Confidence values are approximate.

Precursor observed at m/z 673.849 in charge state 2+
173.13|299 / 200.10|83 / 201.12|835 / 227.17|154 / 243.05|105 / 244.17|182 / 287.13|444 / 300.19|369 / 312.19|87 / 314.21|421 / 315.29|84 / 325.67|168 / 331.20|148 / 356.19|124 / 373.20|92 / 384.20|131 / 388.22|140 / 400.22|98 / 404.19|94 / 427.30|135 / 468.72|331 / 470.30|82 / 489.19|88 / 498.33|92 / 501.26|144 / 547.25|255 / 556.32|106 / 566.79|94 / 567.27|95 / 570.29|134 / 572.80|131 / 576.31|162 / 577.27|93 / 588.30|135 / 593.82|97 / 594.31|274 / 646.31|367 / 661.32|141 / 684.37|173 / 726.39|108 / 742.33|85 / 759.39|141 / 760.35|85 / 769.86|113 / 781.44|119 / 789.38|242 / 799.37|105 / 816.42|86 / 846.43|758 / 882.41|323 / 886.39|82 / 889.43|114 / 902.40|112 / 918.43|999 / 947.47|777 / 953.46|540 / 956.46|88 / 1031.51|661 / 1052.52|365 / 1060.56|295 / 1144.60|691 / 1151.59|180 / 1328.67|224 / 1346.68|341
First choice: SAQLTSLVDADAR
Estimated confidence: 99%
PTMs: none
Elemental formula: C55H95N17O22
Theoretical neutral mass: 1345.6838 Da
Backbone bonds with an ion: 6 of 12
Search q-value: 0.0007
Source protein: Formimidoyltransferase-cyclodeaminase (Ftcd, O88618)
Neutral mass: 1345.683 Da
Peptide ends: one end was not made by the enzyme
Residues whose order the peaks leave open: S1-Q3, D9-R13
Explained peaks: 947.47 y9 | 846.43 y8 | 287.13 b3 | 646.31 y6 | 1346.68 precursor | 1060.56 y10 | 547.25 y5 | 684.37 b7-NH3 | 501.26 b5 | 759.39 y7 | 588.30 b6 | 570.29 b6-H2O | 400.22 b4

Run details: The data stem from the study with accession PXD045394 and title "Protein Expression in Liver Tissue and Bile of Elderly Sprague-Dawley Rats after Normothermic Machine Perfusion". The sample comes from Rattus norvegicus. Recorded for this sample: strain: Sprague-Dawley; material: liver tissue. Protease used: trypsin. Instrument for these spectra: impact II.